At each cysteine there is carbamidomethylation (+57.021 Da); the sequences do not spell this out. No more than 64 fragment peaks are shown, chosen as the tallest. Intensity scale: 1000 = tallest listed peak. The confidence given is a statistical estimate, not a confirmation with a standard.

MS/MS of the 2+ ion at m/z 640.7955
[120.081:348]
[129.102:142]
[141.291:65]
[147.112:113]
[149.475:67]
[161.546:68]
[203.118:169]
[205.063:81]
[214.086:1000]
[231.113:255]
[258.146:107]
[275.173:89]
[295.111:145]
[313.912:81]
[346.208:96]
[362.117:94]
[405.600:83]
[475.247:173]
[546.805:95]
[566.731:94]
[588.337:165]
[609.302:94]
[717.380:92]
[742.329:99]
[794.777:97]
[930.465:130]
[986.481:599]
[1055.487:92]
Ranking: {"FM[+15.9949]GPDEIEAQK": "99%"}
Modifications: oxidation on M2; Calculated monoisotopic mass: 1279.5755 Da; Bond coverage: 7 of 10; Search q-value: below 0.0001; Protein match: Nucleolar protein 4 (NOP4, P37838); Location: 516-526; Protein's organism: Saccharomyces cerevisiae
Identified fragments: 147.112 y1, 275.173 y2, 346.208 y3, 475.247 y4, 588.337 y5, 717.380 y6, 986.481 y9, 295.111 b2, 129.102 y1-18, 258.146 y2-17, 231.113 b2-64, 205.063 int(M[+15.9949]G), 120.081 F immonium

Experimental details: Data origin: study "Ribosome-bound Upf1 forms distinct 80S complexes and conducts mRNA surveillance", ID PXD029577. Species of origin: Saccharomyces cerevisiae. Proteins were subjected to digestion with trypsin.